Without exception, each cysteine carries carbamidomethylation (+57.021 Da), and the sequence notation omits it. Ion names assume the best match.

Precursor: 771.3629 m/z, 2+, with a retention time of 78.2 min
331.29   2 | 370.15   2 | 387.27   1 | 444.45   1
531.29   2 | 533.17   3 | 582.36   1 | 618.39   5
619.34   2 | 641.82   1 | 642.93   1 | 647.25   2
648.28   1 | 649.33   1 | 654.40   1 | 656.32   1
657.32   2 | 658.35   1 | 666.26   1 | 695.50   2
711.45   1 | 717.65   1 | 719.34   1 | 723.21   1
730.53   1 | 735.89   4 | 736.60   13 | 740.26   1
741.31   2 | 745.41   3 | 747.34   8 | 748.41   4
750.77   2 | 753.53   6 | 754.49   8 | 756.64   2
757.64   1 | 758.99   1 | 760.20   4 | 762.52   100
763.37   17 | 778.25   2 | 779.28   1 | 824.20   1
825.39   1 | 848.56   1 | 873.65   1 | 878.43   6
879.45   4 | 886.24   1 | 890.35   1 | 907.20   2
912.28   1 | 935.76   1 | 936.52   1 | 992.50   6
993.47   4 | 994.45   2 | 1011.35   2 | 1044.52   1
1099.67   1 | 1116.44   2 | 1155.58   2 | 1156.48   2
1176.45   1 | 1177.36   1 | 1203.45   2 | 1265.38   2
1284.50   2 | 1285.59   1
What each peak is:
  331.29 y(3)
  533.17 b(4)-NH3
  618.39 y(6)
  619.34 y(6) 13C
  647.25 b(5)-NH3
  648.28 b(5)-NH3 13C
  747.34 y(7)
  748.41 y(7) 13C
  762.52 precursor-H2O++
  778.25 b(6)-NH3
  779.28 b(6)-NH3 13C
  878.43 y(8)
  879.45 y(8) 13C
  992.50 y(9)
  1155.58 y(10)
  1156.48 y(10) 13C
Top hit: QEEYNMESSIALK [99%]
PTMs: none
Formula: C65H104N16O25S
Calculated mass: 1540.7079 Da
Precursor error: +2.2 ppm
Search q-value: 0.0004
Source protein: Sushi, von Willebrand factor type A, EGF and pentraxin domain-containing protein 1 (A0A8W8JQB4)
Location: 594-606
Measured neutral mass: 1540.711 Da
Residues whose order the peaks leave open: Q1-E3, S8-I10, A11-K13

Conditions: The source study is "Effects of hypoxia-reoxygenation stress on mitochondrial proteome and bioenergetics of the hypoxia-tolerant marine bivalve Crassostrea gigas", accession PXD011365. Derived from Magallana gigas. Conditions of this sample: material: gill mitochondria; extract: phosphoprotein-enriched mitochondrial proteins. The protein sample was treated with trypsin for digestion. Fragmentation | CID. The fragment scans are low resolution (about ±0.5 m/z).